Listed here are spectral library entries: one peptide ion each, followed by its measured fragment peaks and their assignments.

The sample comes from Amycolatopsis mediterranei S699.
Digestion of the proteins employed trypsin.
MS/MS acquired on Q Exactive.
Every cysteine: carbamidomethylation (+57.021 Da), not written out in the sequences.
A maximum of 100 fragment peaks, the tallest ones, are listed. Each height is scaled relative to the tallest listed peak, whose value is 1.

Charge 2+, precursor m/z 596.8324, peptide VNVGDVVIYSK
> m=84.045;h=0.05
> m=84.081;h=0.06 Imm-K-NH3
> m=86.097;h=0.14 Imm-L/I
> m=87.056;h=0.03 Imm-N
> m=88.040;h=0.03 Imm-D
> m=101.071;h=0.04
> m=110.060;h=0.01
> m=110.071;h=0.01
> m=120.081;h=0.07
> m=127.087;h=0.05
> m=129.066;h=0.03
> m=129.102;h=0.12 y1-H2O
> m=130.086;h=0.05 y1-NH3
> m=136.076;h=0.06 Imm-Y
> m=141.102;h=0.04
> m=146.092;h=0.01
> m=147.113;h=0.12 y1
> m=157.096;h=0.02
> m=157.133;h=0.01
> m=159.113;h=0.03
> m=169.097;h=0.15
> m=175.118;h=0.06
> m=183.150;h=0.01
> m=185.127;h=0.01
> m=185.165;h=0.05
> m=186.123;h=0.29 a2
> m=187.107;h=0.03
> m=197.092;h=0.21 b2-NH3
> m=199.143;h=0.02
> m=210.025;h=0.04
> m=212.103;h=0.01
> m=213.159;h=0.02
> m=214.118;h=1.00 b2
> m=215.098;h=0.01
> m=216.120;h=0.07
> m=234.144;h=0.15 y2
> m=240.097;h=0.05
> m=257.124;h=0.03
> m=268.165;h=0.04
> m=272.123;h=0.08 internal-VGD
> m=280.167;h=0.04
> m=294.181;h=0.04
> m=312.227;h=0.02 internal-VVI
> m=313.187;h=0.05 b3
> m=325.187;h=0.03
> m=343.196;h=0.03
> m=344.200;h=0.03
> m=353.181;h=0.03 b4-NH3
> m=368.156;h=0.03
> m=369.138;h=0.02
> m=371.191;h=0.14 internal-VGDV
> m=380.201;h=0.01
> m=397.207;h=0.22 y3
> m=427.251;h=0.01 internal-DVVI
> m=440.209;h=0.01
> m=441.251;h=0.02
> m=468.211;h=0.04 b5-NH3
> m=469.212;h=0.04
> m=470.204;h=0.01
> m=470.267;h=0.01
> m=471.266;h=0.06
> m=484.280;h=0.06
> m=510.292;h=0.11 y4
> m=511.295;h=0.13
> m=550.271;h=0.01
> m=552.282;h=0.01
> m=567.279;h=0.03 b6-NH3
> m=569.298;h=0.03
> m=580.303;h=0.02
> m=583.340;h=0.01
> m=588.809;h=0.04
> m=589.315;h=0.06
> m=598.824;h=0.01
> m=609.359;h=0.06 y5
> m=610.363;h=0.12
> m=621.360;h=0.01
> m=648.339;h=0.04
> m=649.335;h=0.03
> m=682.385;h=0.03
> m=708.422;h=0.01 y6
> m=709.432;h=0.09
> m=736.378;h=0.01
> m=748.411;h=0.01
> m=793.396;h=0.01
> m=824.458;h=0.08
> m=825.457;h=0.11
> m=864.479;h=0.01
> m=880.475;h=0.06 y8
> m=881.476;h=0.29
> m=882.481;h=0.52
> m=909.407;h=0.01
> m=921.477;h=0.01
> m=979.532;h=0.02
> m=980.553;h=0.12
> m=981.548;h=0.32
> m=991.526;h=0.03
> m=1078.561;h=0.03
> m=1095.594;h=0.09
> m=1096.583;h=0.03
> m=1106.551;h=0.02
Confidence: 99%

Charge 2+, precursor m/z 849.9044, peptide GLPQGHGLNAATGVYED
> m=136.015;h=0.03
> m=136.075;h=0.34 Imm-Y
> m=143.117;h=0.09 a2
> m=173.093;h=0.05
> m=210.025;h=0.05
> m=226.118;h=0.04
> m=245.076;h=0.28 y2-H2O
> m=258.145;h=0.04 internal-TGV
> m=263.088;h=0.05 y2
> m=265.117;h=0.26
> m=289.162;h=0.11
> m=293.112;h=0.52
> m=302.136;h=0.03
> m=303.691;h=0.05
> m=325.187;h=0.05
> m=408.142;h=0.06 y3-H2O
> m=426.151;h=0.16 y3
> m=493.747;h=0.05
> m=502.748;h=0.10
> m=538.284;h=0.10
> m=552.284;h=0.09
> m=574.294;h=0.09
> m=578.796;h=0.15 b13-H2O++
> m=580.789;h=0.03
> m=614.824;h=0.04
> m=628.328;h=0.05 b14-H2O++
> m=640.292;h=0.05
> m=644.267;h=0.13
> m=658.300;h=0.10
> m=704.353;h=0.04
> m=757.353;h=0.05
> m=760.398;h=0.04 b8
> m=775.387;h=0.04
> m=846.420;h=0.06
> m=874.449;h=0.05 b9
> m=924.487;h=0.03
> m=941.513;h=0.32
> m=942.503;h=1.00
> m=945.479;h=0.12 b10
> m=1004.497;h=0.04
> m=1016.523;h=0.18 b11
> m=1041.561;h=0.14
> m=1054.601;h=0.05
> m=1099.556;h=0.04 b12-H2O
> m=1103.551;h=0.13
> m=1117.565;h=0.04 b12
> m=1156.561;h=0.04 b13-H2O
> m=1174.587;h=0.15 b13
> m=1227.634;h=0.20
> m=1245.677;h=0.06
> m=1255.638;h=0.04 b14-H2O
> m=1273.661;h=0.28 b14
> m=1356.671;h=0.06
Confidence: 99%

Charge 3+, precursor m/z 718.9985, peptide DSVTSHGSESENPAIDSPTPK
> m=169.098;h=0.11 internal-PA
> m=178.053;h=0.09
> m=208.300;h=0.39
> m=210.024;h=0.10
> m=244.166;h=0.37 y2
> m=284.124;h=0.15 b3-H2O
> m=442.264;h=0.09 y4
> m=463.251;h=0.71 y9++
> m=529.298;h=0.41 y5
> m=626.325;h=0.11 y6-H2O
> m=644.324;h=0.68 y6
> m=666.828;h=0.12
> m=757.408;h=1.00 y7
> m=771.318;h=0.13 b8
> m=828.443;h=0.42 y8
> m=900.355;h=0.12 b9
> m=925.500;h=0.89 y9
> m=987.393;h=0.11 b10
> m=1045.506;h=0.09
> m=1116.440;h=0.41 b11
> m=1185.448;h=0.09
> m=1213.460;h=0.14 b12-NH3
> m=1230.492;h=0.71 b12
Confidence: 99%